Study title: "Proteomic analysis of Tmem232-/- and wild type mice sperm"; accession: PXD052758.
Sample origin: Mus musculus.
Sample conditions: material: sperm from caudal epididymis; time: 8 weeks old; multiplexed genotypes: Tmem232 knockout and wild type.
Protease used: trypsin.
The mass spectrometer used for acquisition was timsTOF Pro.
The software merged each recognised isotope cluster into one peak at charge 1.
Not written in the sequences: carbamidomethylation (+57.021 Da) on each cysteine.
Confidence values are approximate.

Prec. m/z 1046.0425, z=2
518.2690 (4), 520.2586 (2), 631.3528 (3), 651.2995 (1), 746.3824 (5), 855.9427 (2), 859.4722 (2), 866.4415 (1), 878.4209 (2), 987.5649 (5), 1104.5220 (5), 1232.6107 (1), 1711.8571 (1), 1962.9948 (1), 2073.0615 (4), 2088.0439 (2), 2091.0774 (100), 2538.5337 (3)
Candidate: [-17.0265]-QGIVHLDLKPENIMCVNK
Confidence: confident
Formula: C91H151N25O27S2 | Calculated mass: 2090.0653 Da | Intensity explained: 93% | Backbone bonds with an ion: 10 of 17 | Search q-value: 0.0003 | From protein: Myosin light chain kinase, smooth muscle (Mylk, Q6PDN3) | Location: 1601-1618 | Species: Mus musculus | Precursor neutral mass: 2090.070 Da | Residues the ladder does not order: Q1-V4, P10-E11, N12-I13, V16-K18
Labelled peaks:
- 518.2690: b5
- 520.2586: y4
- 631.3528: b6
- 651.2995: y5
- 746.3824: b7
- 855.9427: y14^2
- 859.4722: b8
- 866.4415: b15^2
- 878.4209: y7
- 987.5649: b9
- 1104.5220: y9
- 1232.6107: y10
- 1962.9948: y17-NH3
- 2091.0774: p